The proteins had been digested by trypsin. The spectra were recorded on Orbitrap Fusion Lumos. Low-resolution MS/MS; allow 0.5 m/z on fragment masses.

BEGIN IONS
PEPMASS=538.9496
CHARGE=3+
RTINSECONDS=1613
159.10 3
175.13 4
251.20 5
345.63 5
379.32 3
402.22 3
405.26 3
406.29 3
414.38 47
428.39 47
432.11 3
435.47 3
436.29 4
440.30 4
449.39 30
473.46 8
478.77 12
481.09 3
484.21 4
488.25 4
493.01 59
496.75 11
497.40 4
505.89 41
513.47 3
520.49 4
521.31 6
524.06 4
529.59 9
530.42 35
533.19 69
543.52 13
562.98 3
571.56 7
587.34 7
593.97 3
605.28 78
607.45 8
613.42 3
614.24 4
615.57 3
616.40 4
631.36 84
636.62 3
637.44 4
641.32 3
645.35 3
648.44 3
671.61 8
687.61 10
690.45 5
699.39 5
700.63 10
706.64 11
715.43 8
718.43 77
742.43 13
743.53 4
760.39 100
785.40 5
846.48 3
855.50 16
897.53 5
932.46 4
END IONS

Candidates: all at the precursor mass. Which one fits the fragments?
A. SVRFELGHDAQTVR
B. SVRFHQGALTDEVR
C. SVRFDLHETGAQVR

Candidate C.

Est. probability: 0.99
Interpreted peaks:
175.13: y1
402.22: y3
530.42: y5
631.36: y6
760.39: y7
897.53: y8
449.39: y8++
505.89: y9++
605.28: b5
718.43: b6
855.50: b7
428.39: b7++
493.01: b8++
543.52: b9++
607.45: b11++
671.61: b12++
613.42: y6-H2O
742.43: y7-H2O
496.75: y9-H2O++
587.34: b5-H2O
159.10: a2
690.45: a6
533.19: precursor-H2O+++
743.53: y7-H2O isotope